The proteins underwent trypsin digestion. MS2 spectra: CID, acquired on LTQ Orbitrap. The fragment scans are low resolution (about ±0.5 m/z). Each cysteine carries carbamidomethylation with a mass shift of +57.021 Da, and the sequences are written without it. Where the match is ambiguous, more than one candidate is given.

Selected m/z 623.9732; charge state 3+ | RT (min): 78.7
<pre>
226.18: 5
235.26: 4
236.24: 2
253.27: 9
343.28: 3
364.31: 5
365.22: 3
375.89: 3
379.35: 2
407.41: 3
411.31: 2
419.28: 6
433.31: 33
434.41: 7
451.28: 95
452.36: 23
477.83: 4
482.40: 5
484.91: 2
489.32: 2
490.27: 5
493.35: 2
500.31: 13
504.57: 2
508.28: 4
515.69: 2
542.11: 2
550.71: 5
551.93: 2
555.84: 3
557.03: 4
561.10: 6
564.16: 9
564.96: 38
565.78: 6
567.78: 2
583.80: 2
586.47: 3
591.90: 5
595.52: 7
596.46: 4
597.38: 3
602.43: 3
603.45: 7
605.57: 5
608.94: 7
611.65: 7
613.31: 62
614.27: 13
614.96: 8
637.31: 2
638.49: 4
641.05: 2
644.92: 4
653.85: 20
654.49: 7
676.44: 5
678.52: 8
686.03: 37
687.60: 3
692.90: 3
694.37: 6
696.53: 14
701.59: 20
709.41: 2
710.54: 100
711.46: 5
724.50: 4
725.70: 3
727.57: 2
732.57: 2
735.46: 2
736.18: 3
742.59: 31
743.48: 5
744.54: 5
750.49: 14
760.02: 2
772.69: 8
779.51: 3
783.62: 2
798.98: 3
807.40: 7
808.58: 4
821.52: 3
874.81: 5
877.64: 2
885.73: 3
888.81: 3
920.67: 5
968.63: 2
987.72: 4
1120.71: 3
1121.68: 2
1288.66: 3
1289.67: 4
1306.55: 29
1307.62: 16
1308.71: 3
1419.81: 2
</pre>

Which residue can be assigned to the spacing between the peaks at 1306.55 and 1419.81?
Here the gap is 113.26, a match for leucine or isoleucine (L/I) with its residue mass of 113.08.

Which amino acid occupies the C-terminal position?
Histidine (H)

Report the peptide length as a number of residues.
Peptide length = 17 residues.

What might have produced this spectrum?
GDTLLLECFAEGLPTPH
Confidence: 99%

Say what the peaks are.
* 253.27 = y2
* 433.31 = y4-H2O
* 434.41 = y4-H2O+i
* 451.28 = y4
* 452.36 = y4+i
* 484.91 = y9²⁺
* 500.31 = b5
* 564.16 = y5
* 564.96 = y10²⁺
* 613.31 = b6
* 614.27 = b6+i
* 653.85 = b12²⁺
* 686.03 = y12²⁺
* 701.59 = b13-H2O²⁺
* 710.54 = b13²⁺
* 742.59 = y13²⁺ or b7
* 750.49 = y7
* 798.98 = y14²⁺
* 821.52 = y8
* 968.63 = y9
* 1120.71 = b10
* 1121.68 = b10+i
* 1306.55 = b12
* 1307.62 = b12+i
* 1419.81 = b13